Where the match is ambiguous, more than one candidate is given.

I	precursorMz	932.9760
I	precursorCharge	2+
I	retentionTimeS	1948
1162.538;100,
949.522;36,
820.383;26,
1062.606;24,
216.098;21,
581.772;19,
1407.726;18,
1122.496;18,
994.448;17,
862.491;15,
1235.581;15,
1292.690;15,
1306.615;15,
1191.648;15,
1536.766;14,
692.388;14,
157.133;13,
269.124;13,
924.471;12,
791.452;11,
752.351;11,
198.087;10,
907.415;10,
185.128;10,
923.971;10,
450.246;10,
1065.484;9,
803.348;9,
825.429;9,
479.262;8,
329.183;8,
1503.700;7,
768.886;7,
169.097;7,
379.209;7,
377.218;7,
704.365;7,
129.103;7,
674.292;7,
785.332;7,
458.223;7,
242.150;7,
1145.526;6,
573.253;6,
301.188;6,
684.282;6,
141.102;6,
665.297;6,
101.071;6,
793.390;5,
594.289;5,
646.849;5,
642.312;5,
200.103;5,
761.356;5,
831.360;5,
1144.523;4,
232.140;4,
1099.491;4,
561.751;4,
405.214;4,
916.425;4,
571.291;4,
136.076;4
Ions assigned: 232.140 y(2); 379.209 y(3); 450.246 y(4); 692.388 y(6); 791.452 y(7); 862.491 y(8); 949.522 y(9); 1062.606 y(10); 1191.648 y(11); 1292.690 y(12); 646.849 y(12)^2; 1407.726 y(13); 704.365 y(13)^2; 1536.766 y(14); 768.886 y(14)^2; 825.429 y(15)^2; 216.098 b(3); 329.183 b(4); 458.223 b(5); 573.253 b(6); 803.348 b(8); 916.425 b(9); 198.087 b(3)-18; 785.332 b(8)-18; 301.188 a(4); 923.971 prec-18^2; 924.471 prec-18^2 13C
Interpretation: SGALEDTELSAVNKAFGR
How sure: 99%
Alternative assignments: none
Mods: none
Explained intensity: 43%
Neutral mass: 1863.937 Da
Stretches of unproven order: S1-A3, N13-K14, G17-R18
Probable co-eluting peptide: ALGYMEKPCEIAQSIPASSPEDFNAK (3+, m/z 932.78): 185.128 b(2); 242.150 b(3); 405.214 b(4); 479.262 y(4); 594.289 y(5); 665.297 b(6); 793.390 b(7); 820.383 y(7); 907.415 y(8); 994.448 y(9); 1065.484 y(10); 1122.496 b(10); 1162.538 y(11); 1235.581 b(11); 1306.615 b(12)

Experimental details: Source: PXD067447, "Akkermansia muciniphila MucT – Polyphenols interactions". The sample derives from Akkermansia muciniphila ATCC BAA-835. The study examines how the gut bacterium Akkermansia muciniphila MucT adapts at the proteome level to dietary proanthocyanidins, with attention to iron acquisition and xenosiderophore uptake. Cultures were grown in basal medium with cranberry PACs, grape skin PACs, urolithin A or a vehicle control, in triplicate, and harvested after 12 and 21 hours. The sample: strain: MucT (ATCC BAA-835); material: cells; medium: basal medium; treatment: vehicle control; time: 21 h. Digest: trypsin. Instrument: Orbitrap Exploris 480, HCD.